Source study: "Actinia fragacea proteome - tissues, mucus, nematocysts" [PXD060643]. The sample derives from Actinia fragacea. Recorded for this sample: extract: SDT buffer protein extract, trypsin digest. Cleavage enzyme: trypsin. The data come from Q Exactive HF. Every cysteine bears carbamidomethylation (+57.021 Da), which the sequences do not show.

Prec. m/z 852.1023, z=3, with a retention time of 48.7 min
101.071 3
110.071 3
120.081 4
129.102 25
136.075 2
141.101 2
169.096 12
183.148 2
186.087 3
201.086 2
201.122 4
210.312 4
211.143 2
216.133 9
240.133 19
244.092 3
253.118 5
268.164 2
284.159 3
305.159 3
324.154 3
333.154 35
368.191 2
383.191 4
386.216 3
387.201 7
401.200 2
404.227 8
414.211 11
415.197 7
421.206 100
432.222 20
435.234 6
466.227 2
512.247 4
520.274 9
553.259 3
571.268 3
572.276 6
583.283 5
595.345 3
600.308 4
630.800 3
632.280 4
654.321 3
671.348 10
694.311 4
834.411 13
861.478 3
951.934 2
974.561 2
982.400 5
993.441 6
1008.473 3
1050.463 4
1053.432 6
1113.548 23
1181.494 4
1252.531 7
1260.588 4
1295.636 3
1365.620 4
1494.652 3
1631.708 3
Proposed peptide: LSKPILTGLHEIAQACQSGDYPR (probable, 90%)
Chemical formula: C111H180N32O35S; Monoisotopic mass: 2553.3010 Da; Precursor error: -6.2 ppm; Matched intensity: 18%; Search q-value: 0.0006; Measured neutral mass: 2553.285 Da; Stretches of unproven order: L1-S2, P4-I5, T7-L9, C16-Q17, S18-D20, Y21-R23
Ions assigned:
435.234 y3
694.311 y6
982.400 y8
1053.432 y9
1181.494 y10
1252.531 y11
1365.620 y12
1494.652 y13
1631.708 y14
951.934 y17^2
1008.473 y18^2
1113.548 y20^2
201.122 b2
595.345 b11^2
101.071 Q immonium
110.071 H immonium
136.075 Y immonium
Further peaks fit a co-eluting peptide: DQLEKPSTPAVEPLGPYTPECAR (3+, m/z 852.42): b2 244.092, y5 632.280, y8 993.441, y9 1050.463, y11 1260.588, b12 1295.636